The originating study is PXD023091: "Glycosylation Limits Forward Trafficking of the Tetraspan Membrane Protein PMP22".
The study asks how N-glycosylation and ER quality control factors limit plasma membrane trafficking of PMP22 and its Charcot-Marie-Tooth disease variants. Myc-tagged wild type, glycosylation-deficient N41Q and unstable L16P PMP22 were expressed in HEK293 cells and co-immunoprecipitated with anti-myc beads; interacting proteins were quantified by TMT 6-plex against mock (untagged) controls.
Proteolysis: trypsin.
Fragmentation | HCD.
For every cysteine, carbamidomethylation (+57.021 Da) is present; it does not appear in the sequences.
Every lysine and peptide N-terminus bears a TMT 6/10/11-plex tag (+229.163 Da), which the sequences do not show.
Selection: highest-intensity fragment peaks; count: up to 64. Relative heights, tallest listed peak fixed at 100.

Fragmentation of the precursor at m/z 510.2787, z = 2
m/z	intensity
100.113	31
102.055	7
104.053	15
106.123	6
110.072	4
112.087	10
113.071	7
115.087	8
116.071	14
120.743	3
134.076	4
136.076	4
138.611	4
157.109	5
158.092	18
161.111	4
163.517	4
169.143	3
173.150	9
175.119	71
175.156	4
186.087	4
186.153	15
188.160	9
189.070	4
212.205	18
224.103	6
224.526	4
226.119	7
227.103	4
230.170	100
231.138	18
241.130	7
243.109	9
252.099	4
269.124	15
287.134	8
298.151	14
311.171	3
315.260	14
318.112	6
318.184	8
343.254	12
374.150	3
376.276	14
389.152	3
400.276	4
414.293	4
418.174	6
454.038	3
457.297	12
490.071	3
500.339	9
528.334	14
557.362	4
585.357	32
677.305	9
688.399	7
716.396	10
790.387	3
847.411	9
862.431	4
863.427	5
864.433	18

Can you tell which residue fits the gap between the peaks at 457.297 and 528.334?
A difference of 71.037 is observed; it matches alanine (A), residue mass 71.037.

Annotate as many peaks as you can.
mz,ion
175.12,y1+ +R
677.31,y7+
343.25,b1+ +L
400.28,b2+ +G
457.30,b3+ +G
528.33,b4+ +A
585.36,b5+ +G
716.40,b6+ +M
157.11,y1-H2O+
158.09,y1-NH3+
287.13,y2-NH3+
418.17,y3-NH3+
315.26,a1+
500.34,a4+
557.36,a5+
688.40,a6+
186.09,internal GGA
243.11,internal GGAG
318.11,internal GME
389.15,internal AGME
102.06,Imm-E
104.05,Imm-M
112.09,Imm-R-NH3
230.17,intact tag

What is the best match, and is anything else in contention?
LGGAGMER, 0.99

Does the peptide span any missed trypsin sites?
Count: 0.

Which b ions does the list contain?
b1, b2, b3, b4, b5 and b6.

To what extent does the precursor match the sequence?
The computed m/z is 510.2789; the error is therefore -0.4 ppm.